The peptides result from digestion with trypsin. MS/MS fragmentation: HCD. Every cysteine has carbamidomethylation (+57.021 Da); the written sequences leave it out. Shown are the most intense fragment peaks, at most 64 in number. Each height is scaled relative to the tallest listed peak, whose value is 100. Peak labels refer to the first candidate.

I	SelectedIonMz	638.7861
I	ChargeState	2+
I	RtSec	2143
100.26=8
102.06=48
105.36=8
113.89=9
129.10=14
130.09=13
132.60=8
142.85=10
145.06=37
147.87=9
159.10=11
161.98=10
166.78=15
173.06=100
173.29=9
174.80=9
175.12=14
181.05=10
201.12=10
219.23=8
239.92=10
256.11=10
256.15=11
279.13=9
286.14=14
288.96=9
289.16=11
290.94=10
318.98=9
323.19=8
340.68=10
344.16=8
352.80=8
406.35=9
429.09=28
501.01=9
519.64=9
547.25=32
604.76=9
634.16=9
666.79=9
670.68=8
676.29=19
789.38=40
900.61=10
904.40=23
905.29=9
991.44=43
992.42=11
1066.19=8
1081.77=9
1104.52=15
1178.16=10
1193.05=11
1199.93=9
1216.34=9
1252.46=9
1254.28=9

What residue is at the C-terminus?
R, arginine.

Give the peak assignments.
ion	m/z
y1 +R	175.12
y2 +N	289.16
y4 +EE	547.25
y5 +E	676.29
y6 +L	789.38
y7 +D	904.40
y8 +S	991.44
y9 +L	1104.52
b1 +[+43.0058]-E	173.06
b2 +L	286.14
a1	145.06
int LS	201.12
E immonium	102.06

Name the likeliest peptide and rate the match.
[+43.0058]-ELSDLEEENR (0.99)